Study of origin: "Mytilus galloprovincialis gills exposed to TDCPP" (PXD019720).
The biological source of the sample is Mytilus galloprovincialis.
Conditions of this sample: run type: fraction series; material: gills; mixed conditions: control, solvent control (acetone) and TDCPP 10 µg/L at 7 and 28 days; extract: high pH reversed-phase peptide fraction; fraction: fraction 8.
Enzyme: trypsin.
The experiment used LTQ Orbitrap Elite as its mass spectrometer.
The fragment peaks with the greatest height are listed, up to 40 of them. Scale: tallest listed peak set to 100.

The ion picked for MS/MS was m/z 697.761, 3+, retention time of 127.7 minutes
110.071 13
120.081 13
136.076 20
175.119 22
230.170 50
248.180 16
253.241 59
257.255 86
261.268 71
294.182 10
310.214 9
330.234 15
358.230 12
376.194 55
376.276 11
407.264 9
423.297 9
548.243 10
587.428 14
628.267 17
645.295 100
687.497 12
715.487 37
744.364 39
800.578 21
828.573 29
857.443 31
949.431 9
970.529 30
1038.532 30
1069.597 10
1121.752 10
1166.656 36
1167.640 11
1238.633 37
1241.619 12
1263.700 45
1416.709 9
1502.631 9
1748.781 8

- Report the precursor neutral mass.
  The m/z less the proton mass (1.00728), all multiplied by 3, is 2090.261 Da.

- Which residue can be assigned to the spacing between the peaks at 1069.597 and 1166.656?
  Observed difference: 97.059. Matching residue: proline (P). Residue mass: 97.053.

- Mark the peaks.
  175.119 y1
230.170 tag ion
294.182 int. PPV
310.214 int. PVI
376.194 y4
407.264 int. LPPV
423.297 int. PVIL
548.243 y6
587.428 b1
628.267 y7-NH3
645.295 y7
687.497 a2
715.487 b2
744.364 y8
800.578 a3
828.573 b3
857.443 y9
970.529 y10
1069.597 y11
1121.752 b6
1166.656 y12
1263.700 y13

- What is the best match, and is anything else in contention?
  [TMT6plex]-K[TMT6plex]QLPPVILVPGDGGSR [99%]